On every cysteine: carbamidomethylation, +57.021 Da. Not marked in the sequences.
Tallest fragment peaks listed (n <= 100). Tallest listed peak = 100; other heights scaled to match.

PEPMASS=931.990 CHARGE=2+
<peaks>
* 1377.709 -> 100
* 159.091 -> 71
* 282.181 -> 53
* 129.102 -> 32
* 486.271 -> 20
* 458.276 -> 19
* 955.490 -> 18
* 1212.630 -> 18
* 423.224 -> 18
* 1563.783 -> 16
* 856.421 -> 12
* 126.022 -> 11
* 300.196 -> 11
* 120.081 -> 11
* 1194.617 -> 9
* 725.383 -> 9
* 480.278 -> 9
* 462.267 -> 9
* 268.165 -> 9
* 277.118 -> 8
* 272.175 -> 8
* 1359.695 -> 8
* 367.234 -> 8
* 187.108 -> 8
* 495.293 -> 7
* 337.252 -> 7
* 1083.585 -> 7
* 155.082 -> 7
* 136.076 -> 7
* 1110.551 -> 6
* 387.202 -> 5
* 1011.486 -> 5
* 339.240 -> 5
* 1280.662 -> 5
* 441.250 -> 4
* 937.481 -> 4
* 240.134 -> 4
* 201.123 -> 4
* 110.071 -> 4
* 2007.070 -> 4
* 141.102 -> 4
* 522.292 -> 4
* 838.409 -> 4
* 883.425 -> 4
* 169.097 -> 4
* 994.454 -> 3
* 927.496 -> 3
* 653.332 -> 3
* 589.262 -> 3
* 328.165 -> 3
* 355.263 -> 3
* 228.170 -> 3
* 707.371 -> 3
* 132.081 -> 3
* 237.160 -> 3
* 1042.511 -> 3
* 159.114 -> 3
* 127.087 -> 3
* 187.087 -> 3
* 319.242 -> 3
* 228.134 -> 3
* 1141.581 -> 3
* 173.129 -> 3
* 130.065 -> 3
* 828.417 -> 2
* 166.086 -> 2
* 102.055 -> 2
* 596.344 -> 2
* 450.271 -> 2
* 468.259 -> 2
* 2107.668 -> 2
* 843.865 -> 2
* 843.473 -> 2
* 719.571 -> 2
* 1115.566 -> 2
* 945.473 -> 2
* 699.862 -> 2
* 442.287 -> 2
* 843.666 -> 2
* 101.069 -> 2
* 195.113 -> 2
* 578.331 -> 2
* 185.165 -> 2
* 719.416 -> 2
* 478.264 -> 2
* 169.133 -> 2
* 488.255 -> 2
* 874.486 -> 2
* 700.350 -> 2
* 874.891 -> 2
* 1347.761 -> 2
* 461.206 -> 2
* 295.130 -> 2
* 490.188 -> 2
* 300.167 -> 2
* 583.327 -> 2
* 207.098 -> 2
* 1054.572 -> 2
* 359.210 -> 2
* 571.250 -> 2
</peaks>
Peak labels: {"102.055": "Imm-E", "120.081": "Imm-F", "127.087": "internal PG-CO", "155.082": "internal PG", "159.091": "Imm-W", "159.114": "a2", "166.086": "y1", "169.097": "b2-H2O", "173.129": "internal SL-CO", "187.108": "b2", "201.123": "internal SL", "228.134": "internal VQ", "228.170": "internal VK", "268.165": "internal PGL", "277.118": "y2-H2O", "282.181": "b3-H2O", "295.130": "y2", "359.210": "internal MVK", "367.234": "internal PGLV", "387.202": "internal SLW", "423.224": "y3", "458.276": "a4", "461.206": "internal TEMV", "468.259": "b4-H2O", "486.271": "b4", "488.255": "internal EMVK", "495.293": "internal PGLVQ", "522.292": "y4", "583.327": "b5", "596.344": "internal PGLVQT", "653.332": "y5", "883.425": "y7", "994.454": "y8-NH3", "1011.486": "y8", "1110.551": "y9", "1280.662": "y11", "1359.695": "y12-H2O", "1377.709": "y12", "1563.783": "y13"}
Match: VSLWPGLVQTEMVKEF [near certain]
Elemental formula: C87H135N19O24S
Calculated mass: 1861.9648 Da
Share of listed intensity explained: 60%
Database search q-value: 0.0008
Taxon: Mus musculus
Neutral mass: 1861.965 Da
Residues the ladder does not order: V1-S2, G6-L7, T10-E11

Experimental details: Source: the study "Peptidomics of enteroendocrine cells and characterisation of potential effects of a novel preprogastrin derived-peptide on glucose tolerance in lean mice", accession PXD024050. Organism of origin: Mus musculus. Prep note: protease digestion skipped. The mass spectrometer was Q Exactive.